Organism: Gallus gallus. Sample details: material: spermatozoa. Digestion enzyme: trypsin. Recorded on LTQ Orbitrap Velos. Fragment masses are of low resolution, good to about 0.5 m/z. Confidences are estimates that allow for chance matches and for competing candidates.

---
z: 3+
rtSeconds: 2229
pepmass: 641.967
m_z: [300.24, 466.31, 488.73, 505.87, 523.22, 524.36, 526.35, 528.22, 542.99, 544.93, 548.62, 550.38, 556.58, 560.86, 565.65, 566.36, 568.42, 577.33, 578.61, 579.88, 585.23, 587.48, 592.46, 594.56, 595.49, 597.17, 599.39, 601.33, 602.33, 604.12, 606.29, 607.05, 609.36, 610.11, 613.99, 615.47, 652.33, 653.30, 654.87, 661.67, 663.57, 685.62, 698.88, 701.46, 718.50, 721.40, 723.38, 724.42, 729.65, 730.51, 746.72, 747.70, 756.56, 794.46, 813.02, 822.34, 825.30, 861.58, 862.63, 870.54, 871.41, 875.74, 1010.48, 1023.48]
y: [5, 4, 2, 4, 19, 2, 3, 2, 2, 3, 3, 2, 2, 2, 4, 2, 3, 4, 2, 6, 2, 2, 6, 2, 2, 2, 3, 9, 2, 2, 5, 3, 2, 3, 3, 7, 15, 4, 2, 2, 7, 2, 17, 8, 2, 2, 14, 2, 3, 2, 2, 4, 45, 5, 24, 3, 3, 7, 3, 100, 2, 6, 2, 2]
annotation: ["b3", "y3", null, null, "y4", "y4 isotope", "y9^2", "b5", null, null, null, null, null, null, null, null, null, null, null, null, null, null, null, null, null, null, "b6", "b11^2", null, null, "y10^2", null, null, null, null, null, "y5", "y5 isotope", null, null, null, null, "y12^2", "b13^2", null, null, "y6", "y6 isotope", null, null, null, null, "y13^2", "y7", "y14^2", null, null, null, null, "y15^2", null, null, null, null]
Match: ALDLDANC[Carbamidomethyl]KEAAEGYQR, 99%
Modified residues: carbamidomethylation on C8 | Share of listed intensity explained: 68% | Backbone bonds with an ion: 12 of 16 | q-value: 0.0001